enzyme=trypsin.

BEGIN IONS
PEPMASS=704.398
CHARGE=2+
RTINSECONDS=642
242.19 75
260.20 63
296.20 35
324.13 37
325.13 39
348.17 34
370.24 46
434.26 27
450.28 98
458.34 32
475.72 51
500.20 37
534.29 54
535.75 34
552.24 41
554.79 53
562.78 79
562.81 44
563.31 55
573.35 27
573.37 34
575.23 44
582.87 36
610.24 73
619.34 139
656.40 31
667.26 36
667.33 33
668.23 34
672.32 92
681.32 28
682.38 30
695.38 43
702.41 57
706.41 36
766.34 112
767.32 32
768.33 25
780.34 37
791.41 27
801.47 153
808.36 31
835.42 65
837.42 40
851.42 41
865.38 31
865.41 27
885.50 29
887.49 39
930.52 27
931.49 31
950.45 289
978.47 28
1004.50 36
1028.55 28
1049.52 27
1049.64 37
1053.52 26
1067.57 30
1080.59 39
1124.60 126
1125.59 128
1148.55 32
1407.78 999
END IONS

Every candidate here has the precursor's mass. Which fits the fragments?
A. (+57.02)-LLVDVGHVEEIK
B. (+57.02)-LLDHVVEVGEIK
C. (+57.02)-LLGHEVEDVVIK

C ((+57.02)-LLGHEVEDVVIK). A count of matched b and y ions gives 4 for A, 4 for B and 15 for C.

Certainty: good, 85%
Assignments: 260.20 y2+, 458.34 y4+, 573.37 y5+, 702.41 y6+, 801.47 y7+, 930.52 y8+, 1067.57 y9+, 534.29 y9++, 1124.60 y10+, 562.81 y10++, 619.34 y11++, 835.42 b7+, 950.45 b8+, 475.72 b8++, 1049.52 b9+, 242.19 y2-H2O+, 695.38 precursor-H2O++, 1407.78 precursor+, 563.31 y10++ isotope